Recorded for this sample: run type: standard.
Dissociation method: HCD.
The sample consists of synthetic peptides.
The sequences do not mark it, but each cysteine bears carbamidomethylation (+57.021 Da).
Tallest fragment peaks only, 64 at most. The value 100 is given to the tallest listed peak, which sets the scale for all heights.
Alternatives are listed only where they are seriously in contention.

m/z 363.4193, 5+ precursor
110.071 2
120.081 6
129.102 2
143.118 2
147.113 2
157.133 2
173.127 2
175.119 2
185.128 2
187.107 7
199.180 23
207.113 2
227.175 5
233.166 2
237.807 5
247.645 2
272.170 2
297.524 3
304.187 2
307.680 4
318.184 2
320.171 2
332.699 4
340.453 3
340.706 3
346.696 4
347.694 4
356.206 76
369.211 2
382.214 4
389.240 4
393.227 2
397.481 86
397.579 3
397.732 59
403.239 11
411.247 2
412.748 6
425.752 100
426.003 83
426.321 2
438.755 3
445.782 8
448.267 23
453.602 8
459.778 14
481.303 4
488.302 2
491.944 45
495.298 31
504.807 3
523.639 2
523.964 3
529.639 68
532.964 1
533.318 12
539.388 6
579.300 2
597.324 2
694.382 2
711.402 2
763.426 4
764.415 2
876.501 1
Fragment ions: 356.206 (y5^2); 529.639 (y13^3); 491.944 (y12^3); 495.298 (b9^2); 448.267 (y7^2); 199.180 (a2); 459.778 (b8^2); 533.318 (y9^2); 403.239 (b7^2); 453.602 (y11^3); 412.748 (y6^2); 237.807 (y5^3); 227.175 (b2); 347.694 (y5-NH3^2); 307.680 (y4^2); 504.807 (y8^2); 272.170 (y2); 318.184 (y13^5); 157.133 (int(LA-CO)); 175.119 (y1); 110.071 (imm. H); 411.247 (y3-NH3); 185.128 (int(LA)); 694.382 (y5-NH3); 711.402 (y5); 597.324 (y4-NH3)
ID: LILDRHGLALPWRPR [99%]
Modified residues: none | Chemical formula: C84H137N27O18 | Theoretical neutral mass: 1812.0635 Da | Mass error: -1.9 ppm | Order not shown by the fragments: R5-H6, W12-R13